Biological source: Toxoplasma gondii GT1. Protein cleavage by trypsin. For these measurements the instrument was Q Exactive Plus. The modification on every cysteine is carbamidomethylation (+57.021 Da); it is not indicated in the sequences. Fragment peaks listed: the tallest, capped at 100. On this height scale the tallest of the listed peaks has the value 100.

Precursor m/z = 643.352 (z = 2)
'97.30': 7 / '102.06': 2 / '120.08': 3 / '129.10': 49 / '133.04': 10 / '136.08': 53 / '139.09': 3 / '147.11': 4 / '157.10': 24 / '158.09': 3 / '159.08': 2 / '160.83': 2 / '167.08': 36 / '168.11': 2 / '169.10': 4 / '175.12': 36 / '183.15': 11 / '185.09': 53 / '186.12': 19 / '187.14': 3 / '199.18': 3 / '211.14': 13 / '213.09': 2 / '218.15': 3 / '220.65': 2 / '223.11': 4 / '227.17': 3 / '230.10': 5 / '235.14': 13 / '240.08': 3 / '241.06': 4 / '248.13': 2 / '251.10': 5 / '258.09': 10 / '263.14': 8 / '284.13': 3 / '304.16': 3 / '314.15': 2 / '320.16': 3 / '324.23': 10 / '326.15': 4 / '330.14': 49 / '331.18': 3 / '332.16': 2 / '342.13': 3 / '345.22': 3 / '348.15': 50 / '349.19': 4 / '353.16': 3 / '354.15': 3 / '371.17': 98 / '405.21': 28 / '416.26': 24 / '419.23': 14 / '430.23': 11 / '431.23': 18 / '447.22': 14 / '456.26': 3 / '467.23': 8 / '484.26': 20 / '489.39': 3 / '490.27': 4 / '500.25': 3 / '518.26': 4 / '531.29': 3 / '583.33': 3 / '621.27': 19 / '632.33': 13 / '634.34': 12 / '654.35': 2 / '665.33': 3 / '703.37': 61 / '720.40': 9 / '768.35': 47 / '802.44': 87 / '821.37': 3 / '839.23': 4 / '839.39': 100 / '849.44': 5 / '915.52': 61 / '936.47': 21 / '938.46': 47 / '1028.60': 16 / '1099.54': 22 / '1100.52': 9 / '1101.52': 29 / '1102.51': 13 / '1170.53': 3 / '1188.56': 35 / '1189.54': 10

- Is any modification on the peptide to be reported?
  No, there is none to report.

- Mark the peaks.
  133.04 (a1), 158.09 (y1-NH3), 175.12 (y1), 230.10 (a2), 240.08 (b2-H2O), 258.09 (b2), 324.23 (int. PIL), 353.16 (b3-H2O), 371.17 (b3), 416.26 (y4), 456.26 (a4), 484.26 (b4), 531.29 (y5), 583.33 (b5), 632.33 (y6), 703.37 (y7), 802.44 (y8), 915.52 (y9)

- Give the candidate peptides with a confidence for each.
  1. CPILVATDVAAR, high

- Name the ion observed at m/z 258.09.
  m/z 258.09, ion b2, the first 2 residues (CP), charge 1+.

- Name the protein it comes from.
  RNA helicase (TGGT1_226250, A0A125YSI6), residues 562 to 573.

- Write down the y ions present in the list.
  y1, y4, y5, y6, y7, y8 and y9.

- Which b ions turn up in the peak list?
  b2, b3, b4 and b5.